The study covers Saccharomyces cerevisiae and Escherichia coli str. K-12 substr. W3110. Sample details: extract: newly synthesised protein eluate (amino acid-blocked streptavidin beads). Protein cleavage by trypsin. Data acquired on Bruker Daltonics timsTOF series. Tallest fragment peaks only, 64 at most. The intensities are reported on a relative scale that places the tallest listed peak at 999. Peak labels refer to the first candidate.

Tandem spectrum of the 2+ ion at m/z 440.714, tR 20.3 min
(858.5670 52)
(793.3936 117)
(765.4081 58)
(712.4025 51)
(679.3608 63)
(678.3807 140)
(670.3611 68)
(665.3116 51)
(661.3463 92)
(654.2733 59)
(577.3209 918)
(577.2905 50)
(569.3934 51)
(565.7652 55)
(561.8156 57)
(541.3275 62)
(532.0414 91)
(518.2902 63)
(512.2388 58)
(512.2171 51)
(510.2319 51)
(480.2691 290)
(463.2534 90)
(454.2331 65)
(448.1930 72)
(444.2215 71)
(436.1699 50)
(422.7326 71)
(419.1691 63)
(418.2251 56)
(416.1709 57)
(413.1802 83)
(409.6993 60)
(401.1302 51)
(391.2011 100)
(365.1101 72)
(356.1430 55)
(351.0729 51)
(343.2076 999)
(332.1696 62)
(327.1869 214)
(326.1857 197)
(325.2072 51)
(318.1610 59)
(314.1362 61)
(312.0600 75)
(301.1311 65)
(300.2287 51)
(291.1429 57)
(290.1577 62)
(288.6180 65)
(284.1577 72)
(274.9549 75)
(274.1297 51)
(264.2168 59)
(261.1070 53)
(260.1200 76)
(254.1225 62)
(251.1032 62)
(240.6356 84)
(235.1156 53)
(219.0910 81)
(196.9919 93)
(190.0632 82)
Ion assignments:
240.6356  y4^2+
314.1362  int. DTP
326.1857  y3-NH3
332.1696  int. PHP
343.2076  y3
480.2691  y4
577.3209  y5
661.3463  y6-NH3
678.3807  y6
793.3936  y7
Best candidate: SDTPHPAR 0.99
Formula: C36H57N13O13
Matched intensity: 45%
Bond coverage: 5 of 7
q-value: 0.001
Protein's organism: Escherichia coli
Observed mass: 879.413 Da
Termini: one end was not made by the enzyme